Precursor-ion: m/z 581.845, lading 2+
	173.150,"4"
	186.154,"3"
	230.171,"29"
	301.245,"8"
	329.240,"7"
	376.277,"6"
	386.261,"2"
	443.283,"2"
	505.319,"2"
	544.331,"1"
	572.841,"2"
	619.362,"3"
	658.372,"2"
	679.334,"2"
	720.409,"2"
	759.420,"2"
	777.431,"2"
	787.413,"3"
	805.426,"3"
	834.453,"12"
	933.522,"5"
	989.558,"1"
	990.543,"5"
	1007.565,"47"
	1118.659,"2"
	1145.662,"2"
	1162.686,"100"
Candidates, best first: {"(tmt)-VGGTNEK(tmt)": "99%"}
Modifications: a TMT 6/10/11-plex tag on the N-terminus and a TMT 6/10/11-plex tag on K7
Formula: C44[13C]8H89N11[15N]2O16
Intensity explained: 71%
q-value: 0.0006
Protein: Branched-chain-amino-acid aminotransferase (ilvE, Q0KE61)
Location: 292-298
Observed mass: 1161.675 Da
Cleavage: one end was not made by the enzyme
Order not shown by the fragments: none
Fragment annotation: 376.277 = y(1); 505.319 = y(2); 619.362 = y(3); 720.409 = y(4); 777.431 = y(5); 834.453 = y(6); 329.240 = b(1); 386.261 = b(2); 443.283 = b(3); 544.331 = b(4); 658.372 = b(5); 787.413 = b(6); 759.420 = y(5)-H2O; 301.245 = a(1); 572.841 = parent-H2O²⁺; 1162.686 = parent; 230.171 = cleaved tag

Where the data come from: This one is from Cupriavidus necator H16. Conditions of this sample: strain: H16; material: cells. The digestion used trypsin. The mass spectrometer was Q Exactive. Where isotope peaks gave a fragment's charge, it was converted to its singly charged m/z.